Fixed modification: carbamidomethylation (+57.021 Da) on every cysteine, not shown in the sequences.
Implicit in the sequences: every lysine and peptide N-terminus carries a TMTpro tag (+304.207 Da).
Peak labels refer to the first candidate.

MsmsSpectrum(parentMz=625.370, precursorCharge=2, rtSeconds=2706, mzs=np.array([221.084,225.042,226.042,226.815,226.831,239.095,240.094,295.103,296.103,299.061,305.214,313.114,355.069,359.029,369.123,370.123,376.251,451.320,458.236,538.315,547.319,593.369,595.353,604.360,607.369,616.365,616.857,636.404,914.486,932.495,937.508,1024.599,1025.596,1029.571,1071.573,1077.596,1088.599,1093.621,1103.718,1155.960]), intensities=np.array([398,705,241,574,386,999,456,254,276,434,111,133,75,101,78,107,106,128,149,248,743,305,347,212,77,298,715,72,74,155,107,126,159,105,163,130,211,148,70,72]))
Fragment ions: y(4) 458.236, b(1) +A 376.251, b(3) +IF 636.404, b(7)++ 538.315, parent-H2O++ 616.365, parent-NH3++ 616.857, intact tag 305.214
Peptide candidates:
1. AIFRPGER (95%)
Modifications: only the fixed ones
Elemental formula: C50[13C]7H93N15[15N]2O14
Calculated mass: 1248.7263 Da
Intensity explained: 17%
Source protein: Adventurous gliding motility protein S (aglS, Q6MPL2)
Measured neutral mass: 1248.725 Da
Order taken from the database: I2-F3, P5-E7

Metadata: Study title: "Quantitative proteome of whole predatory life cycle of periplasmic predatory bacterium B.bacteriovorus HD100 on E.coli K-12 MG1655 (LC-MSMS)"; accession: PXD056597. Sample source (organism): Bdellovibrio bacteriovorus HD100. Conditions of this sample: strain: HD100 and K-12 MG1655; material: cell pellet; genotype: wild type; medium: Ca/HEPES buffer. Cleaved with trypsin. Analysis was carried out on Orbitrap Fusion Lumos.